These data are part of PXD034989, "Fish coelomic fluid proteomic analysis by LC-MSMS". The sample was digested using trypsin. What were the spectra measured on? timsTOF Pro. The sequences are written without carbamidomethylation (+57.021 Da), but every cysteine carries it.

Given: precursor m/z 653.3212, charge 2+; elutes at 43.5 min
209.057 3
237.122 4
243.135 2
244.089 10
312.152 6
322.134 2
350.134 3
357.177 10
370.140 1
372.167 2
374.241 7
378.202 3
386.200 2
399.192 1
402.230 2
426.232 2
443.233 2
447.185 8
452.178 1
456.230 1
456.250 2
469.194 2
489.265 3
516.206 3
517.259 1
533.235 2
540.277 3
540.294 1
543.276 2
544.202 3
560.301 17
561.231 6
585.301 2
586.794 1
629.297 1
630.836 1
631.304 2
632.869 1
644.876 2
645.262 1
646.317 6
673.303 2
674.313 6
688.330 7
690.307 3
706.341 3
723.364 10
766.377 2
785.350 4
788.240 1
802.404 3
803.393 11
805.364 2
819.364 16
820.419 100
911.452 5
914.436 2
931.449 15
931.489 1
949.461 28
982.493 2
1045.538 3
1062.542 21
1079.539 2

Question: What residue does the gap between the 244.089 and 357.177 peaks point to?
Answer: The residue mass of leucine or isoleucine (L/I) is 113.084, which matches the gap of 113.088.

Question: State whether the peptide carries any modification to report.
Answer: None.

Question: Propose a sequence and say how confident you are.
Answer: DQLEPYADNLK
Estimated confidence: 0.99

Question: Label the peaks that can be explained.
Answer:
243.14 LE internal
244.09 b(2)
350.13 YAD internal
357.18 b(3)
374.24 y(3)
447.19 PYAD internal
469.19 b(4)-17
489.27 y(4)
543.28 y(5)-17
560.30 y(5)
561.23 PYADN internal
586.79 y(10)-18^2+
674.31 PYADNL internal
706.34 y(6)-17
723.36 y(6)
802.40 y(7)-18
803.39 y(7)-17
820.42 y(7)
931.45 y(8)-18
949.46 y(8)
1062.54 y(9)

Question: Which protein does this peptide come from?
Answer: Apolipoprotein A-IV (A0A8C2CKJ7, Cyprinus carpio), residues 162 to 172; number of other genes with the same peptide: 7.

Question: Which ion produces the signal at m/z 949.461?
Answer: The peak at m/z 949.461 is assigned to y(8), which represents the last 8 residues (EPYADNLK), charge 1+.

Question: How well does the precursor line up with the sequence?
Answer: Calculated m/z 653.3197 implies an error of +2.3 ppm.